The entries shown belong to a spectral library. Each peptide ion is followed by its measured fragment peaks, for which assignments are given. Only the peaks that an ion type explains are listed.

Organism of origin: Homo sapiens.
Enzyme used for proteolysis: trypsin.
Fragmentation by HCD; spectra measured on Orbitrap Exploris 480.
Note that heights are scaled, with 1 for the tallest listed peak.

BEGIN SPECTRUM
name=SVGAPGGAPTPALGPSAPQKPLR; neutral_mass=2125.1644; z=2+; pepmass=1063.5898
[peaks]
{175.1192, 0.074} (y_1)
{187.1086, 0.058} (b_2)
{212.1038, 0.057} (PGG internal)
{244.1296, 0.197} (b_3)
{283.1404, 0.272} (GAPG internal)
{287.1721, 0.064} (a_4)
{315.1669, 0.064} (b_4)
{385.2569, 0.167} (y_3)
{451.2322, 0.048} (b_6-H2O)
{481.2388, 0.107} (PSAPQ internal)
{508.2510, 0.047} (b_7-H2O)
{569.3044, 0.066} (a_8)
{579.2897, 0.132} (b_8-H2O)
{597.3002, 0.195} (b_8)
{666.3928, 0.120} (y_13^2+)
{738.4630, 0.210} (y_6)
{765.4454, 0.231} (y_15^2+)
{795.4014, 0.089} (b_10)
{809.4982, 0.054} (y_7)
{898.0034, 0.058} (y_19-NH3^2+)
{906.5126, 1.000} (y_19^2+)
{942.0251, 0.054} (y_20^2+)
{970.5396, 0.123} (y_21^2+)
{993.5922, 0.167} (y_9)
{1050.6068, 0.425} (y_10)
{1054.5979, 0.060} (precursor-H2O^2+)
{1076.5800, 0.069} (b_13)
{1163.6882, 0.143} (y_11)
{1331.7832, 0.479} (y_13)
{1432.8276, 0.052} (y_14)
{1529.8826, 0.834} (y_15)
{1812.0206, 0.221} (y_19)
END SPECTRUM
ID confidence: 99%

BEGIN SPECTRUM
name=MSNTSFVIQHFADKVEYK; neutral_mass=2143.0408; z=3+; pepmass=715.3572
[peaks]
{191.0852, 0.996} (a_2)
{219.0804, 0.691} (b_2)
{310.1769, 0.751} (y_2)
{334.1768, 0.173} (SFV internal)
{421.2101, 0.183} (y_3-H2O)
{439.2213, 0.220} (y_3)
{568.7919, 0.190} (y_9^2+)
{624.3136, 0.185} (y_10-NH3^2+)
{666.3850, 0.338} (y_5)
{689.3698, 0.321} (y_11^2+)
{738.8982, 0.329} (y_12^2+)
{739.4007, 0.335} (y_12^2+ 13C)
{812.4330, 0.565} (y_13^2+)
{852.4477, 0.400} (y_7)
{855.9507, 0.797} (y_14^2+)
{906.4747, 0.544} (y_15^2+)
{954.4899, 0.242} (y_16-H2O^2+)
{963.4946, 0.701} (y_16^2+)
{998.0054, 0.211} (y_17-H2O^2+)
{998.5029, 0.531} (y_17-NH3^2+)
{1007.0117, 1.000} (y_17^2+)
{1136.5773, 0.672} (y_9)
{1247.6154, 0.203} (y_10-NH3)
{1264.6354, 0.340} (y_10)
{1377.7246, 0.376} (y_11)
END SPECTRUM
ID confidence: 99%

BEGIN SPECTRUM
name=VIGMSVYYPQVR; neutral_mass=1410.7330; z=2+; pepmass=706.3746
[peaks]
{175.1190, 0.256} (y_1)
{185.1651, 1.000} (a_2)
{213.1604, 0.318} (b_2)
{270.1818, 0.582} (b_3)
{276.1016, 0.062} (GMS internal)
{482.2741, 0.088} (y_4-NH3)
{499.2973, 0.370} (y_4)
{662.3675, 0.238} (y_5)
{825.4272, 0.418} (y_6)
{924.4970, 0.136} (y_7)
{1011.5281, 0.289} (y_8)
{1199.5964, 0.066} (y_10)
END SPECTRUM
ID confidence: 99%